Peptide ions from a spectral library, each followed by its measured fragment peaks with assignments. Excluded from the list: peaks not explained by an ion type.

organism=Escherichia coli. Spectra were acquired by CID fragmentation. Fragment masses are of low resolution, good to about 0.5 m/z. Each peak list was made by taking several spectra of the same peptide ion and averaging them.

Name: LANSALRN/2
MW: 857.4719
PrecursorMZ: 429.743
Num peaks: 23
157.1 13 a2
185.1 24 b2
289.2 15 y2
299.2 7 b3
337.9 16 y6++
386.3 11 b4
402.3 60 y3
403.4 11 y3 isotope
440.2 10 b5-NH3
457.3 21 b5
458.4 6 b5 isotope
473.3 33 y4
474.3 8 y4 isotope
553.3 7 b6-NH3
560.3 37 y5
561.4 8 y5 isotope
570.3 12 b6
656.4 14 y6-H2O
657.3 17 y6-NH3
674.3 100 y6
675.3 26 y6 isotope
726.4 25 b7
745.4 10 y7
Match probability: 99%

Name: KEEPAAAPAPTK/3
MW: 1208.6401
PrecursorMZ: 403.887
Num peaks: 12
257.1 48 y5++
292.5 17 y6++
313.5 8 b6++
345.1 19 y3
349.1 100 b7++
387.1 6 b3
513.1 71 y5
514.1 19 y5 isotope
555.2 13 b5
584.1 7 y6
626.3 24 b6
627.3 11 b6 isotope
Match probability: 99%